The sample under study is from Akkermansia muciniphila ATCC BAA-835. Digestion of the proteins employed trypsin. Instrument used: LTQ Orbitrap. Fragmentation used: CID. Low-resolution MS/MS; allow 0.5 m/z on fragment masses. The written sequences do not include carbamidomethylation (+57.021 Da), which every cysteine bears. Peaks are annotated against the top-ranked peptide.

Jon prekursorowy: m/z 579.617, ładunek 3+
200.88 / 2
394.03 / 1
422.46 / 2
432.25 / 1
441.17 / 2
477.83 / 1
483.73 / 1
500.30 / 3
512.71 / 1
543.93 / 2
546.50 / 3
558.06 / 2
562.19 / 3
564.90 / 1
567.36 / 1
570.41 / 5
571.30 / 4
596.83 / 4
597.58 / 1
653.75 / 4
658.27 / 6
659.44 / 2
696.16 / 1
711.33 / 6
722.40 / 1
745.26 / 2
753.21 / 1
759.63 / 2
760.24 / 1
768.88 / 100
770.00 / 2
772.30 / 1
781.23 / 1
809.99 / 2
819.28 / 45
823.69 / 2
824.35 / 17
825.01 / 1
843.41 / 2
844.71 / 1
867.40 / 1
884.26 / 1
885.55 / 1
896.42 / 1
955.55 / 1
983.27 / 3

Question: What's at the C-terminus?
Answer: Lysine [K].

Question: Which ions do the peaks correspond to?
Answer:
m/z 596.83: y10^2
m/z 653.75: y11^2
m/z 711.33: y12^2
m/z 768.88: y13^2
m/z 819.28: y14^2

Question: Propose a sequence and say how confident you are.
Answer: VTDDNPEGKYQTLEK, probability 99%

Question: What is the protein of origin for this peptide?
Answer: Chaperone protein ClpB (clpB, B2UQD4), residues 148 to 162.

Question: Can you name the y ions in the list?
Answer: y10, y11, y12, y13 and y14.

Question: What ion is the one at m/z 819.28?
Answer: The ion observed at m/z 819.28 is y14^2. It represents the last 14 residues (TDDNPEGKYQTLEK), charge 2+.